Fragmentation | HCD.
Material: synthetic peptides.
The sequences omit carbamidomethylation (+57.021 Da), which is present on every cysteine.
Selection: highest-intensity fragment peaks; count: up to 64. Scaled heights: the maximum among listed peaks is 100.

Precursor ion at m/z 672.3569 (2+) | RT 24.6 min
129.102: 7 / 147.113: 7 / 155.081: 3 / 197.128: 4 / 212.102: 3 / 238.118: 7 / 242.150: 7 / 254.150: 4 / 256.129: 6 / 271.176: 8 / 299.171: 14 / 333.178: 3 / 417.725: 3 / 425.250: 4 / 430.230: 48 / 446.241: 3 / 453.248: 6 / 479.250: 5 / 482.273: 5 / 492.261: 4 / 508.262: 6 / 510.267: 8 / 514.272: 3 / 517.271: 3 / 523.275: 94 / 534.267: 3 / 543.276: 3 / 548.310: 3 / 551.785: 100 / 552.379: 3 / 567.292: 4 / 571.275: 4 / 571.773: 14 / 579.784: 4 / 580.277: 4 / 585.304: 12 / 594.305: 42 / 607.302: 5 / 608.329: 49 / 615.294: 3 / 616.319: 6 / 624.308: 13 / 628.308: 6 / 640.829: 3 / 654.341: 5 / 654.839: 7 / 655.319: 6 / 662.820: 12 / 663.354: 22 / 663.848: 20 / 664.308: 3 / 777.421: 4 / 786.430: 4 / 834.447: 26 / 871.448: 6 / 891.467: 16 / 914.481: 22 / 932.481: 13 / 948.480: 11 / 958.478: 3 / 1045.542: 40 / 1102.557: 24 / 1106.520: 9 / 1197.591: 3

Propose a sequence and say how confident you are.
- GALGPGGPLGHPGEK, probability 99%

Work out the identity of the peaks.
147.113 = y1, 333.178 = y3, 430.230 = y4, 567.292 = y5, 624.308 = y6, 834.447 = y8, 417.725 = y8^2, 891.467 = y9, 446.241 = y9^2, 948.480 = y10, 1045.542 = y11, 523.275 = y11^2, 1102.557 = y12, 551.785 = y12^2, 608.329 = y13^2, 242.150 = b3, 299.171 = b4, 453.248 = b6, 510.267 = b7, 777.421 = b10, 914.481 = b11, 1197.591 = b14, 129.102 = y1-H2O, 514.272 = y11-H2O^2, 543.276 = y12-NH3^2, 492.261 = b7-H2O, 271.176 = a4, 425.250 = a6, 482.273 = a7, 663.354 = precursor-H2O^2, 663.848 = precursor-NH3^2, 155.081 = int. GP, 212.102 = int. GPG

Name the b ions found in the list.
b3, b4, b6, b7, b10, b11 and b14.

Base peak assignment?
m/z: 551.785 | Ion: y12^2 | Description: the last 12 residues (GPGGPLGHPGEK), charge 2+

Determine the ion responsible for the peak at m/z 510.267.
The annotation at m/z 510.267 is b7, which stands for the first 7 residues (GALGPGG), charge 1+.